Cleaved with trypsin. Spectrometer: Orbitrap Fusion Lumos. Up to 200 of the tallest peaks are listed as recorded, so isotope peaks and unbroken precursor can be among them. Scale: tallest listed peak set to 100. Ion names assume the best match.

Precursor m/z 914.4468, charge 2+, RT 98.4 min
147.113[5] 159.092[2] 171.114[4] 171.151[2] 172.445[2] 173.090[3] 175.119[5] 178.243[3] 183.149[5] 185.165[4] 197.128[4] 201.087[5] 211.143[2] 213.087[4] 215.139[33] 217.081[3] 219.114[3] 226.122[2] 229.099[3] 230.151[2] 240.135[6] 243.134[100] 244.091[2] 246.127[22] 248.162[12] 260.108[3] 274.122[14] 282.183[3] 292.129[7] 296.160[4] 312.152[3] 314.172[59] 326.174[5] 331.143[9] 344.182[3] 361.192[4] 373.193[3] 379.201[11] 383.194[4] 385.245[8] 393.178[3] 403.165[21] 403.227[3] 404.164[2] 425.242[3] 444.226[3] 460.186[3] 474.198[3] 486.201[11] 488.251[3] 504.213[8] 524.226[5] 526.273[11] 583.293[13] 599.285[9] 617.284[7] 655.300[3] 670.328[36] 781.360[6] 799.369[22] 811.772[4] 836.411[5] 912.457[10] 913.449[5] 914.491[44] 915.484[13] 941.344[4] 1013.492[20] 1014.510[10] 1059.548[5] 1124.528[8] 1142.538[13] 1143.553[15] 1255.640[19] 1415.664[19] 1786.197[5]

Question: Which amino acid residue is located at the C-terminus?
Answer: Lysine (K)

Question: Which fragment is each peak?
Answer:
mz,ion
147.113,y1
248.162,y2
379.201,y3
526.273,y4
583.293,y5
670.328,y6
799.369,y7
912.457,y8
1013.492,y9
1142.538,y10
1255.640,y11
1415.664,y12
243.134,b2
314.172,b3
230.151,y2-H2O
361.192,y3-H2O
781.360,y7-H2O
1124.528,y10-H2O
296.160,b3-H2O
215.139,a2
171.114,internal AV
201.087,internal EA
217.081,internal ES
246.127,internal C[Carbamidomethyl]I-CO
260.108,internal VC[Carbamidomethyl]
274.122,internal C[Carbamidomethyl]I
292.129,internal SGF
326.174,internal IET-H2O
331.143,internal AVC[Carbamidomethyl]
344.182,internal IET
373.193,internal VC[Carbamidomethyl]I
403.165,internal C[Carbamidomethyl]IE
444.226,internal AVC[Carbamidomethyl]I
460.186,internal EAVC[Carbamidomethyl]
504.213,internal C[Carbamidomethyl]IET

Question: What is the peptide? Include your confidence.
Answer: LEAVC[Carbamidomethyl]IETIESGFMTK (prob. 0.99)